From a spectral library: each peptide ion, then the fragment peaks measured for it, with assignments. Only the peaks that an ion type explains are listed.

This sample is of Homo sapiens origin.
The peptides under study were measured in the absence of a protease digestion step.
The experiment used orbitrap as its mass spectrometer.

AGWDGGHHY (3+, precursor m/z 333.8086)
88.04 10 D immonium
101.07 52 a2
110.07 79 H immonium
136.08 55 Y immonium
159.09 82 W immonium
182.08 19 y1
252.11 11 internal-GGH
301.13 20 y2-H2O
319.14 88 y2
367.14 38 internal-DGGH
389.17 19 internal-GGHH
456.20 11 y3
513.22 6 y4
570.24 47 y5
667.26 26 y6-H2O
685.27 100 y6
Assignment confidence: near certain, 99%

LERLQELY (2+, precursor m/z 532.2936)
84.05 6 E-H2O immonium
86.10 100 L/I immonium
101.07 3 Q immonium
102.06 9 E immonium
136.08 42 Y immonium
182.08 63 y1
215.14 8 a2
242.15 2 internal-LQ
243.14 5 b2
295.17 7 y2
385.22 2 b6++
399.24 4 b3
484.33 1 a4
512.32 2 b4
527.30 6 internal-ERLQ
612.39 3 a5
623.35 2 b5-NH3
640.38 18 b5
741.43 23 a6
752.40 4 b6-NH3
769.42 90 b6
821.46 2 y6
854.51 12 a7
882.51 24 b7
950.50 2 y7
Assignment confidence: near certain, 99%

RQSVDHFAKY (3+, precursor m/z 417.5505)
88.04 6 D immonium
101.07 4 Q immonium
110.07 56 H immonium
112.09 3 R-NH3 immonium
120.08 28 F immonium
136.08 100 Y immonium
182.08 38 y1
200.14 6 internal-AK
225.10 2 internal-DH-CO
253.09 2 internal-DH
285.14 2 b5-NH3++
285.17 4 b2
293.15 2 y2-NH3
310.18 9 y2
353.18 2 b6-H2O++
362.18 13 b6++
372.20 6 b3
381.21 2 y3
435.72 6 b7++
443.28 2 a4
471.26 1 b4
528.28 2 y4
586.29 35 b5
695.36 6 a6
705.35 2 b6-H2O
723.36 14 b6
1250.63 26 parent
Assignment confidence: near certain, 99%

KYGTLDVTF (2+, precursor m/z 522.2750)
84.08 20 K-NH3 immonium
86.10 14 L/I immonium
120.08 84 F immonium
136.08 12 Y immonium
166.09 100 y1
201.12 3 internal-VT
215.10 1 internal-DV
249.12 8 y2-H2O
267.13 36 y2
292.17 1 b2
316.15 2 internal-DVT
348.19 2 y3-H2O
387.19 3 internal-GTLD
429.23 2 internal-TLDV
431.22 3 b8-NH3++
450.23 3 b4
545.30 3 b5-H2O
563.32 8 b5
660.33 5 b6-H2O
678.34 37 b6
749.42 11 a7
759.40 4 b7-H2O
777.41 30 b7
850.47 3 a8
878.46 10 b8
Assignment confidence: near certain, 99%

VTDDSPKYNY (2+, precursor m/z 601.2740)
84.08 28 K-NH3 immonium
87.06 4 N immonium
136.08 100 Y immonium
173.13 98 a2
182.08 39 y1
183.11 9 b2-H2O
189.09 8 internal-TD-CO
201.12 60 b2
203.07 3 internal-DS
217.08 14 internal-TD
226.16 85 internal-PK
278.11 9 y2-H2O
279.10 4 y2-NH3
296.12 6 y2
298.14 8 b3-H2O
313.19 7 internal-SPK
318.09 7 internal-DDS
332.11 7 internal-TDD
389.22 8 internal-PKY
419.14 6 internal-TDDS
459.19 3 y3
476.25 7 internal-SPKY
503.26 8 internal-PKYN
587.28 10 y4
667.31 18 y5-NH3
684.33 57 y5
754.34 3 y6-NH3
771.37 24 y6
886.39 16 y7
984.40 4 y8-NH3
1001.42 35 y8
1084.46 3 y9-H2O
1085.44 4 y9-NH3
1102.47 18 y9
1201.54 7 parent
Assignment confidence: near certain, 99%